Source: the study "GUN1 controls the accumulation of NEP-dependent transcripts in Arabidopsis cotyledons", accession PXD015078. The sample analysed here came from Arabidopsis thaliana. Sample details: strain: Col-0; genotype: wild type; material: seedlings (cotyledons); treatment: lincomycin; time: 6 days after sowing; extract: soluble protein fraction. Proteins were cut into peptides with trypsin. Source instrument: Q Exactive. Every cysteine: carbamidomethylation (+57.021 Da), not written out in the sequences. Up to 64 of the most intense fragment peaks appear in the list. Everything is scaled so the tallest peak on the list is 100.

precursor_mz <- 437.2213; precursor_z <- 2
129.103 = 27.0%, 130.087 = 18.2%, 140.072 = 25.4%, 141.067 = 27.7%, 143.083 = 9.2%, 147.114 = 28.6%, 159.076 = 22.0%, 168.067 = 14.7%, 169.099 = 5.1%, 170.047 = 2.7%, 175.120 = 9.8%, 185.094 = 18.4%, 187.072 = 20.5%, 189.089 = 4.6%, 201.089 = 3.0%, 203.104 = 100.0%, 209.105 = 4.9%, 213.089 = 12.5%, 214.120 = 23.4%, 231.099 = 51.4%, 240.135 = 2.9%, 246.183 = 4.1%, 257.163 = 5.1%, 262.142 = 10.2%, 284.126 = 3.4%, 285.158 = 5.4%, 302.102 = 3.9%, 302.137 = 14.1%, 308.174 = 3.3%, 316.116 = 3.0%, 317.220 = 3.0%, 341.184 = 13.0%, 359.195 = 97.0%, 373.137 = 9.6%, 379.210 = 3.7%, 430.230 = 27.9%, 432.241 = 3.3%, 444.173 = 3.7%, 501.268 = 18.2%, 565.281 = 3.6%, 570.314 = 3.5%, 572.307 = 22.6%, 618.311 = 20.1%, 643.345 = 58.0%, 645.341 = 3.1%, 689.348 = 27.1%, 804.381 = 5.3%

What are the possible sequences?
TEAAAAPDK (prob. 0.99)

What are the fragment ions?
y1-H2O 129.103, y1-NH3 130.087, internal AA 143.083, y1 147.114, internal AP 169.099, internal EA 201.089, a2 203.104, b2-H2O 213.089, internal AAA 214.120, b2 231.099, internal AAP 240.135, y2 262.142, b3-H2O 284.126, internal AAAA 285.158, b3 302.137, y3-H2O 341.184, y3 359.195, y4 430.230, y5 501.268, y6 572.307, y7 643.345

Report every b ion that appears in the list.
b2 and b3.